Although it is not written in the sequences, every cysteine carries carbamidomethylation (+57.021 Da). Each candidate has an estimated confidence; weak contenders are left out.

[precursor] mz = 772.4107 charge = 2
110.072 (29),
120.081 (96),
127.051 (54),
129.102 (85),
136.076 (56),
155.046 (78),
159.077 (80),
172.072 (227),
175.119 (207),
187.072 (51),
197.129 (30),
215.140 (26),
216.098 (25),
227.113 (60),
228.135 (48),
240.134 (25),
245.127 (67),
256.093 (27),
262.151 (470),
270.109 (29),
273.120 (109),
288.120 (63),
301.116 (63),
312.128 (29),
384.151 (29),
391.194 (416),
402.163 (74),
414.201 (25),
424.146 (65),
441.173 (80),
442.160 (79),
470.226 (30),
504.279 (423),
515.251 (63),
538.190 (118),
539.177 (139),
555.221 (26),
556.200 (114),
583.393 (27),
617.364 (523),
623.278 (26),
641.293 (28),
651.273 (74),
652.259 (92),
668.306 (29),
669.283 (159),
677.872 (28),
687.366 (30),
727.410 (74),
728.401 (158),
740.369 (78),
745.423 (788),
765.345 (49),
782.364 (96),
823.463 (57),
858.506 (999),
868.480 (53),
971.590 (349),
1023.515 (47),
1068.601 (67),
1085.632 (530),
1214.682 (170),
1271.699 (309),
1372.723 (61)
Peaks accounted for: b(2)-NH3 = 155.046, int. TG = 159.077, b(2) = 172.072, y(1) = 175.119, int. GE = 187.072, int. NT = 216.098, int. NL = 228.135, a(3) = 245.127, b(3)-NH3 = 256.093, y(2) = 262.151, int. TGE-H2O = 270.109, b(3) = 273.120, int. TGE = 288.120, int. GEN = 301.116, b(4)-H2O = 312.128, y(3) = 391.194, int. NTGE = 402.163, int. GENL = 414.201, b(5)-H2O = 441.173, b(5)-NH3 = 442.160, y(4) = 504.279, b(6)-H2O = 555.221, b(6)-NH3 = 556.200, y(5) = 617.364, b(7)-H2O = 668.306, b(7)-NH3 = 669.283, y(12)-H2O^2+ = 677.872, y(6)-H2O = 727.410, y(6)-NH3 = 728.401, y(6) = 745.423, b(8)-NH3 = 782.364, y(7) = 858.506, y(8) = 971.590, b(10)-NH3 = 1023.515, y(9)-NH3 = 1068.601, y(9) = 1085.632, y(10) = 1214.682, y(11) = 1271.699
Interpretation: GNTGENLLQLLESR (99%)
Chemical formula: C64H110N20O24
Error: +4.3 ppm
Explained intensity: 83%
Neutral mass: 1542.807 Da
Order not shown by the fragments: G1-N2

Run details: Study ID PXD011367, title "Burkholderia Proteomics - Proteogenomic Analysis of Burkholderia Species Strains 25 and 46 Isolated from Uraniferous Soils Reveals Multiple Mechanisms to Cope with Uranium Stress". Source species: Burkholderia sp. H5.7(2011). The sample: strain: SRS-46; genome: SAMN08567954; material: cells; treatment: untreated (no uranium); dose: 0 µM uranium; time: 1 day; medium: 4 M medium with 0.04% yeast extract. Digestion was done with trypsin. Source instrument: Q Exactive.